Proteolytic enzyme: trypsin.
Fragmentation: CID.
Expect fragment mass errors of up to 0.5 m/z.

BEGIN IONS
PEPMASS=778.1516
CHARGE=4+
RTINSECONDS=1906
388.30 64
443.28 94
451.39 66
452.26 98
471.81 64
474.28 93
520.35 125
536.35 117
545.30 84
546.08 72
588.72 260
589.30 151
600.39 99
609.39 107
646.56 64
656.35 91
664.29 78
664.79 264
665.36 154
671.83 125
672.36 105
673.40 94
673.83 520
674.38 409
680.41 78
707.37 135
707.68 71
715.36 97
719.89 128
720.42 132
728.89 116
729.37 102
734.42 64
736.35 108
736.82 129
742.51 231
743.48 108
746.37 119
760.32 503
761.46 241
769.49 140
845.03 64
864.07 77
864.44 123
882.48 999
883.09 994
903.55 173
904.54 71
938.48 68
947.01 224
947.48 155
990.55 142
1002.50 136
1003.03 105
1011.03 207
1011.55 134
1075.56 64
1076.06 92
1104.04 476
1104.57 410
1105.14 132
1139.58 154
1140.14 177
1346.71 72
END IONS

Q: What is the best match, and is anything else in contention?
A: SK(tmtpro)GPSAAGEQEPDK(tmtpro)ESGASVDEVAR
Confidence in the match: confident, 99%

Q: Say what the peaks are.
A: 388.30 -> y7++, 452.26 -> b7++ or y9++, 474.28 -> y4, 520.35 -> b2, 545.30 -> b9++, 588.72 -> y14+++, 589.30 -> y5, 609.39 -> b10++, 656.35 -> b4-H2O, 673.83 -> b11++, 674.38 -> b4 or y16+++, 760.32 -> y19+++, 864.44 -> y23+++, 882.48 -> y14++, 903.55 -> b7 or y9, 947.01 -> y15++, 990.55 -> y10, 1011.03 -> y16++, 1075.56 -> y17++, 1104.04 -> y18++ or b16++, 1139.58 -> y19++, 1346.71 -> b11

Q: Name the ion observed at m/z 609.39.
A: The ion at m/z 609.39 is b10++, corresponding to the first 10 residues (SKGPSAAGEQ), charge 2+.

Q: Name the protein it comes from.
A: Methionine aminopeptidase 2 (METAP2, P50579), residues 45 to 69.